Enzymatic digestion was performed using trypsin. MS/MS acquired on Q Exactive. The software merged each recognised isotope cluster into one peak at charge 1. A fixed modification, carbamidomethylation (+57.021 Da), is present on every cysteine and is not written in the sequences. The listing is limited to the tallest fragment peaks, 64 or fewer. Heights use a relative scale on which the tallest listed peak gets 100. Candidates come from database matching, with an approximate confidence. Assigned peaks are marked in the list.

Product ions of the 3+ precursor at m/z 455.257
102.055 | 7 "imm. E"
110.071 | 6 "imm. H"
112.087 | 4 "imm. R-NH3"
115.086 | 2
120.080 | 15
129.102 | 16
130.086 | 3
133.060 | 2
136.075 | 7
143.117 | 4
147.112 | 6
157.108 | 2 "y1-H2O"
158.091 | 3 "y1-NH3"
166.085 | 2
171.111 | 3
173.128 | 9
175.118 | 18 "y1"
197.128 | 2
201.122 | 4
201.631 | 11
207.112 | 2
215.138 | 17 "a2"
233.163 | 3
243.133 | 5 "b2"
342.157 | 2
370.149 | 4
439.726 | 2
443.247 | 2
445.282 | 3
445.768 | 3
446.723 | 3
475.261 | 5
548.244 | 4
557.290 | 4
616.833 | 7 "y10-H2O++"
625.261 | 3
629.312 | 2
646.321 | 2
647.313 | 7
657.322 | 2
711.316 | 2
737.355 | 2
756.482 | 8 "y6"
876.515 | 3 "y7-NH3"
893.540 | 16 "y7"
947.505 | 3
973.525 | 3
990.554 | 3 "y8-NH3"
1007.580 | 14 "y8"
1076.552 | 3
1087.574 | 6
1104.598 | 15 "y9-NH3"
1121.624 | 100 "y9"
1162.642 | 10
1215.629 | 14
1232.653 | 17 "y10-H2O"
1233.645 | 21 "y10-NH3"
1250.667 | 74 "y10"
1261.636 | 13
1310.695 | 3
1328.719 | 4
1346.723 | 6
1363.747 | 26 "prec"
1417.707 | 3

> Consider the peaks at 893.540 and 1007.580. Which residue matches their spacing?
Observed difference: 114.040. Matching residue: asparagine (N). Residue mass: 114.043.

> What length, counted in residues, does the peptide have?
Length: 11 residues.

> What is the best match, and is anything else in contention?
LENNHAQLLRR (99%)

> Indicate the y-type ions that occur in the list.
y1, y6, y7, y8, y9 and y10.